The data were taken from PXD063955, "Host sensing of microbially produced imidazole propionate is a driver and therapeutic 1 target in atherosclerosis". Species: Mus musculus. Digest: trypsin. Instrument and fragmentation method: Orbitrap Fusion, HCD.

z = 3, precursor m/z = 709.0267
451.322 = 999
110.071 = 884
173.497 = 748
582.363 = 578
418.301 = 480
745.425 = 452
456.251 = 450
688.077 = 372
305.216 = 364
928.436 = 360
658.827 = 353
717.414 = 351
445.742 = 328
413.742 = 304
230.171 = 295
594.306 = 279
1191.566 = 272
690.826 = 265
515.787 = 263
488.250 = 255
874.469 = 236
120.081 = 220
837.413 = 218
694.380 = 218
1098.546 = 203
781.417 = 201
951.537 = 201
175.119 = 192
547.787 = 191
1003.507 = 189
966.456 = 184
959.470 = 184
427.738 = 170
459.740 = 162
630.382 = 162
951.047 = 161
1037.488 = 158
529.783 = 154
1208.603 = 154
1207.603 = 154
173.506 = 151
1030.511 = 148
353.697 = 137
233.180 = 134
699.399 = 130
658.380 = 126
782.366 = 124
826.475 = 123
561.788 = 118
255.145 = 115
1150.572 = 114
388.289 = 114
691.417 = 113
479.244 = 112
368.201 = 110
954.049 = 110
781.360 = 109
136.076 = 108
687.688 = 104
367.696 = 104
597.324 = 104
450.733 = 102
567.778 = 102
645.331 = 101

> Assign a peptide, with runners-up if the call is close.
[TMTpro]-LM[Oxidation]ESHGFEEYMK[TMTpro] (almost certain, 99%)

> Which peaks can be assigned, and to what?
451.322 [y1], 110.071 [Imm-H], 582.363 [y2], 418.301 [b1], 745.425 [y3], 305.216 [tag ion], 717.414 [b4-CH4SO], 690.826 [b9 2+], 488.250 [b6 2+], 874.469 [y4], 120.081 [Imm-F], 694.380 [b3], 781.417 [b4], 1003.507 [y5], 459.740 [b5 2+], 630.382 [b3-CH4SO], 1208.603 [y7 13C], 1207.603 [y7], 561.788 [b7 2+], 1150.572 [y6], 479.244 [b6-H2O 2+], 136.076 [Imm-Y], 450.733 [b5-H2O 2+]

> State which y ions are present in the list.
y1, y2, y3, y4, y5, y6 and y7.

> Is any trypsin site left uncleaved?
Count: 0.

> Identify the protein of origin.
Fatty acid-binding protein 5 (Fabp5, Q05816), residues 13 to 24.